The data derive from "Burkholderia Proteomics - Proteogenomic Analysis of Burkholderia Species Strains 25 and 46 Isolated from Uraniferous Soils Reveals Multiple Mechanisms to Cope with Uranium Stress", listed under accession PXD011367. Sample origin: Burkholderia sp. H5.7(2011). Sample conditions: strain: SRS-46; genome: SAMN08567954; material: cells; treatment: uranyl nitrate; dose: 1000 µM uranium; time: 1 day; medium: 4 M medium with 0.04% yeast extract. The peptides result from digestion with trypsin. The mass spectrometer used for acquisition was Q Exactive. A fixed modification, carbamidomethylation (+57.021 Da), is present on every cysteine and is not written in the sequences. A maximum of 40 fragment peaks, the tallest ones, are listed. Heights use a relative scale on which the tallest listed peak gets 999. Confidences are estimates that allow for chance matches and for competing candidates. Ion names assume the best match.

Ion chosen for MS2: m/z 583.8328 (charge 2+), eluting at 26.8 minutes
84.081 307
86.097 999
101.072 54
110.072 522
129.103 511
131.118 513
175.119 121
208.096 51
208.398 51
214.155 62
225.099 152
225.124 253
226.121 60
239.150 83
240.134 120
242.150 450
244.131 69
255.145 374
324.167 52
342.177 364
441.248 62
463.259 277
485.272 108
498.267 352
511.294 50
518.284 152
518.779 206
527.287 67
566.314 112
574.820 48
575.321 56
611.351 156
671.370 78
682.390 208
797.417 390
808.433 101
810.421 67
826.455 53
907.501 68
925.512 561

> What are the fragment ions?
m/z 255.145: y2 +HV
m/z 342.177: y3 +S
m/z 441.248: y4 +V
m/z 498.267: y5 +G
m/z 611.351: y6 +L
m/z 682.390: y7 +A
m/z 797.417: y8 +D
m/z 925.512: y9 +K
m/z 463.259: y9++
m/z 527.287: y10++ +Q
m/z 242.150: b2 +LQ
m/z 485.272: b4 +KD
m/z 324.167: y3-H2O
m/z 907.501: y9-H2O
m/z 518.284: y10-H2O++
m/z 518.779: y10-NH3++
m/z 225.124: b2-NH3
m/z 214.155: a2
m/z 574.820: prec-H2O++
m/z 575.321: prec-NH3++
m/z 225.099: SH internal
m/z 244.131: KD internal
m/z 84.081: immonium K-NH3
m/z 86.097: immonium L/I
m/z 101.072: immonium Q
m/z 110.072: immonium H

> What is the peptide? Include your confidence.
LQKDALGVSHV (confident, 99%)